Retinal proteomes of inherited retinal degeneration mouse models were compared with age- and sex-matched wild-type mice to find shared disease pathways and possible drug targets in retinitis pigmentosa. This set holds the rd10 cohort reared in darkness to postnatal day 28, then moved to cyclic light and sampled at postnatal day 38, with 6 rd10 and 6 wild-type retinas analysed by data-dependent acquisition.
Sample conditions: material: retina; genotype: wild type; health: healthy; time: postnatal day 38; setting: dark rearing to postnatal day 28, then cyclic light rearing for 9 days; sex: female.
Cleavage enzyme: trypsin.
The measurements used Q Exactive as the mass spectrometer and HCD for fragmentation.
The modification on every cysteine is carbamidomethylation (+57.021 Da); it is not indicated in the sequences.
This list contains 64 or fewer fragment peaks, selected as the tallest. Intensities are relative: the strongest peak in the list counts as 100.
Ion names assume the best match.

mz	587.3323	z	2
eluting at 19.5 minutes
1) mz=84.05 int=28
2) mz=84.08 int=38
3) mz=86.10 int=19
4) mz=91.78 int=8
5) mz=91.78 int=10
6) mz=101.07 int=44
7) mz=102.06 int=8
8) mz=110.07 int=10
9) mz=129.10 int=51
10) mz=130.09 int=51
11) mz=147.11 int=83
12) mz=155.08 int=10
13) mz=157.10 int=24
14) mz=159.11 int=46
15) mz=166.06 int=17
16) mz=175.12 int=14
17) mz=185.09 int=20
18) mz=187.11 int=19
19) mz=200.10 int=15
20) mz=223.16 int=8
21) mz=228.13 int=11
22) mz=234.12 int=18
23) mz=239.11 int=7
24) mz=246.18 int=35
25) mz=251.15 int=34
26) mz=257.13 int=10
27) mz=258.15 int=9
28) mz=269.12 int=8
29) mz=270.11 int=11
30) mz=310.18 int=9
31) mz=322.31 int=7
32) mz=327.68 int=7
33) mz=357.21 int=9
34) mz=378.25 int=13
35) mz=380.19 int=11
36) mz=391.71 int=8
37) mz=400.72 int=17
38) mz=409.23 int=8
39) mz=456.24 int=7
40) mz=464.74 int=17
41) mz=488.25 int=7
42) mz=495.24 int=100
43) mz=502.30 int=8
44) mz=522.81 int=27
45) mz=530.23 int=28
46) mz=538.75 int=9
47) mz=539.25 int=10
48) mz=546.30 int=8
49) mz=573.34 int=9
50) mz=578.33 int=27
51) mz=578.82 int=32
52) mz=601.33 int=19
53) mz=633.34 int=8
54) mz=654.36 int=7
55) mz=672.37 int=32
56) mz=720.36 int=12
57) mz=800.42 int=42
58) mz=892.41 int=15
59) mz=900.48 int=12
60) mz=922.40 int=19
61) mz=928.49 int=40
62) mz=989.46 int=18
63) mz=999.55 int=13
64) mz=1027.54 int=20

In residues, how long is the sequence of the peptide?
10 residues in total.

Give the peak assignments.
imm(E-H2O)	84.05
imm(K-NH3)	84.08
imm(L/I)	86.10
imm(Q)	101.07
a1	102.06
y1-H2O	129.10
y1-NH3	130.09
y1	147.11
AQ internal	200.10
QV internal	228.13
y2	246.18
QQ internal	257.13
b2-NH3	269.12
b6-H2O^2	327.68
y3-NH3	357.21
b7-H2O^2	391.71
b7^2	400.72
b8-NH3^2	456.24
b8^2	464.74
b4	488.25
y4	502.30
y9^2	522.81
y5	573.34
precursor-H2O^2	578.33
precursor-NH3^2	578.82
b5	601.33
b6-H2O	654.36
b6	672.37
b7	800.42
b8	928.49
a9	999.55
b9	1027.54

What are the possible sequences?
1. ERTTIAQQVK (prob. 0.99)

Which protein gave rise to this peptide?
Vesicle-fusing ATPase (Nsf, P46460), residues 690 to 699.

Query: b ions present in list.
b4, b5, b6, b7, b8 and b9.